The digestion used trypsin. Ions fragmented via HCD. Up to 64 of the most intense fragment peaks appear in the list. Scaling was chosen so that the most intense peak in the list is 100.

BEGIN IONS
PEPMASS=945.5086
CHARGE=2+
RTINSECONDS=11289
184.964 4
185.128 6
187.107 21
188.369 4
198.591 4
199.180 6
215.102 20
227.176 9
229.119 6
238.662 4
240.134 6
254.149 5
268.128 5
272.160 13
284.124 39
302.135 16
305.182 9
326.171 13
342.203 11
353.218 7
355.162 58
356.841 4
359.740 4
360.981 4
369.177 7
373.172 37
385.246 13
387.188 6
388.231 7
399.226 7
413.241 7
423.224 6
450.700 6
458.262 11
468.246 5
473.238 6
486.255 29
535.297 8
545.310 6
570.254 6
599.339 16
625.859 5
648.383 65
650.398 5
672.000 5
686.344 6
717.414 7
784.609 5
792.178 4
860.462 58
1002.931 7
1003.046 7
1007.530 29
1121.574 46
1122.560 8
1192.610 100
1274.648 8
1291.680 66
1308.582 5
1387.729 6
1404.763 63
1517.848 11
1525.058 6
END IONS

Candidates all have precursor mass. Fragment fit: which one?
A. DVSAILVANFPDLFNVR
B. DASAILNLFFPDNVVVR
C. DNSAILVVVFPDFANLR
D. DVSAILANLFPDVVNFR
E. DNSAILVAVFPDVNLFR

Pick A, DVSAILVANFPDLFNVR.

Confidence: 0.99
Interpreted peaks: 1192.61 = y10; 1291.68 = y11; 648.38 = y5; 1404.76 = y12; 355.16 = b4-H2O; 860.46 = y7; 1121.57 = y9; 284.12 = b3-H2O; 373.17 = b4; 486.26 = b5; 1007.53 = y8; 187.11 = a2; 215.10 = b2; 599.34 = b6; 302.14 = b3; 272.16 = internal SAI; 385.25 = internal SAIL; 326.17 = internal PDL; 458.26 = a5; 1517.85 = y13; 227.18 = internal IL; 535.30 = y4; 1274.65 = y11-NH3; 388.23 = y3; 229.12 = internal DL; 185.13 = internal AI; 1387.73 = y12-NH3; 473.24 = internal FPDL; 199.18 = internal IL-CO; 254.15 = internal SAI-H2O; 468.25 = b5-H2O